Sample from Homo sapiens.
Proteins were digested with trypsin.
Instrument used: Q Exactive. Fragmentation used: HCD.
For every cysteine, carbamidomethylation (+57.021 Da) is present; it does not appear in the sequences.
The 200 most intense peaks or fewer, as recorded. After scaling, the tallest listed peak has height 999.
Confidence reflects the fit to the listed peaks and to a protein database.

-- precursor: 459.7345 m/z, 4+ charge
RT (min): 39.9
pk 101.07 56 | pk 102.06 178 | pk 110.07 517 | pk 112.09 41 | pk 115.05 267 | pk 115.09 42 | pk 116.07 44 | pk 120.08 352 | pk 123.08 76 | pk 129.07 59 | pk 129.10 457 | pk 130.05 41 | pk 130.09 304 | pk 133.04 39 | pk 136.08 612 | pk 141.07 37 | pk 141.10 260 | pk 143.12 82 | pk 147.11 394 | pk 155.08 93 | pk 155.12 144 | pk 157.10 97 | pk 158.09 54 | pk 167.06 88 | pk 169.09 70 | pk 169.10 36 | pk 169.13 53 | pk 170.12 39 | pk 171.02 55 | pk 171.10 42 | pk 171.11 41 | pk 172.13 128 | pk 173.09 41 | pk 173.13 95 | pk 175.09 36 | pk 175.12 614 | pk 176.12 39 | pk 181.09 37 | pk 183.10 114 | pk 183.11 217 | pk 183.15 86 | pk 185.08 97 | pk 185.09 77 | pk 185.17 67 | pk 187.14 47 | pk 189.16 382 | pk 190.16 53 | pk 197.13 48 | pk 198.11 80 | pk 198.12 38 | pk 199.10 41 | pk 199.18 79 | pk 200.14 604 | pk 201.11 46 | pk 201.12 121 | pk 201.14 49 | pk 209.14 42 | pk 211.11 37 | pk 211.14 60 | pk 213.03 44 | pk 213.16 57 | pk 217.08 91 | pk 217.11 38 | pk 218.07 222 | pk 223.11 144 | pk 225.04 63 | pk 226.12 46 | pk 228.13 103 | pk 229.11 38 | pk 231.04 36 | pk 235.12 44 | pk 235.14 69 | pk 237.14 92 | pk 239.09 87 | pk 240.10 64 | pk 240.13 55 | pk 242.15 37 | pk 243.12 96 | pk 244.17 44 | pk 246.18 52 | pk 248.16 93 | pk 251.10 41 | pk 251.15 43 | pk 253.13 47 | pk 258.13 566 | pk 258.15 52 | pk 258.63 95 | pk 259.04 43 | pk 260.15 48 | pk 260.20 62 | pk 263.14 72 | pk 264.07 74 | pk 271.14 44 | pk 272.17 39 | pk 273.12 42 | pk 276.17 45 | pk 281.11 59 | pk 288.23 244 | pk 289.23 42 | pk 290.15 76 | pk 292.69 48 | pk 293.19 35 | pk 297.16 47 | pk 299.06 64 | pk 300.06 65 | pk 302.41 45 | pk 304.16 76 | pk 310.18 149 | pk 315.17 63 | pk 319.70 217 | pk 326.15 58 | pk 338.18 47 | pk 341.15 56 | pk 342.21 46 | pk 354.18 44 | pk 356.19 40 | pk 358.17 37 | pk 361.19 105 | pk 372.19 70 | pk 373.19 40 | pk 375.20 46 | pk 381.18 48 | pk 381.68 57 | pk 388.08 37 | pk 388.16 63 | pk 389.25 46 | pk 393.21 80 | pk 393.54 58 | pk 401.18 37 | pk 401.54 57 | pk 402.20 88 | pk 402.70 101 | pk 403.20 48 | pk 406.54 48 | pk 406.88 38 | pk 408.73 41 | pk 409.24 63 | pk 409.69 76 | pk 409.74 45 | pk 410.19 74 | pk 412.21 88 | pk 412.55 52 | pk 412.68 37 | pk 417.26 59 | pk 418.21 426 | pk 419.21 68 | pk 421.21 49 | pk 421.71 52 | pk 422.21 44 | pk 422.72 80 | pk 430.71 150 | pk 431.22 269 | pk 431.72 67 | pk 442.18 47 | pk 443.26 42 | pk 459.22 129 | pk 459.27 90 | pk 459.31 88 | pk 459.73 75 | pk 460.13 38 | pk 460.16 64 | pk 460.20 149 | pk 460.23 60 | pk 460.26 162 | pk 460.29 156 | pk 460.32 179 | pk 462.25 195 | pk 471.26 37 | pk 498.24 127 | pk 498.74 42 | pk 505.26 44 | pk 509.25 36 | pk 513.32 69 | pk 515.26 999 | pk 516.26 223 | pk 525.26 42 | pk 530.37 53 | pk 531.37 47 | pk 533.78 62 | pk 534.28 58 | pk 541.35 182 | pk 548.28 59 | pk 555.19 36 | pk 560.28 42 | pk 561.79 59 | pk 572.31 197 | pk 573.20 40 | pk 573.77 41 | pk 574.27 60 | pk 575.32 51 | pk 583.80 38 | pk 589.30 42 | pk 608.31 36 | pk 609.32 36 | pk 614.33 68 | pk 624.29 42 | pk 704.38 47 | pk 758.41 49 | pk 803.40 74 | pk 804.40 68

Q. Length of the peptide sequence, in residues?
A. Peptide length = 15 residues.

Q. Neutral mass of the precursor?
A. The value is 1834.909 Da, the product of (m/z − 1.00728) and 4.

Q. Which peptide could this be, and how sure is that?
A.
  NLSYHVHK[GG]EVPGADR (0.99)

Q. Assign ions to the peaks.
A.
102.06 → imm(E)
110.07 → imm(H)
112.09 → imm(R-NH3)
136.08 → imm(Y)
158.09 → y1-NH3
175.12 → y1
176.12 → y1 isotope
200.14 → a2
201.14 → a2 isotope
211.11 → b2-NH3
226.12 → int PGA
228.13 → b2
258.13 → y5^2
258.63 → y5^2 isotope
273.12 → y2-NH3
290.15 → y2
297.16 → b3-H2O
315.17 → b3
341.15 → int PGAD
361.19 → y3
372.19 → y7^2
388.16 → int SYH
401.18 → y4-NH3
418.21 → y4
419.21 → y4 isotope
471.26 → int K[GG]EV
509.25 → int HK[GG]E
515.26 → y5
516.26 → y5 isotope
561.79 → y9^2
608.31 → int VHK[GG]E
614.33 → y6

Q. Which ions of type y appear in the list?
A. y1, y2, y3, y4, y5, y6, y7 and y9.

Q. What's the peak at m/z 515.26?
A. It is y5 at m/z 515.26: the last 5 residues (PGADR), charge 1+.

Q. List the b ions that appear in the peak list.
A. b2 and b3.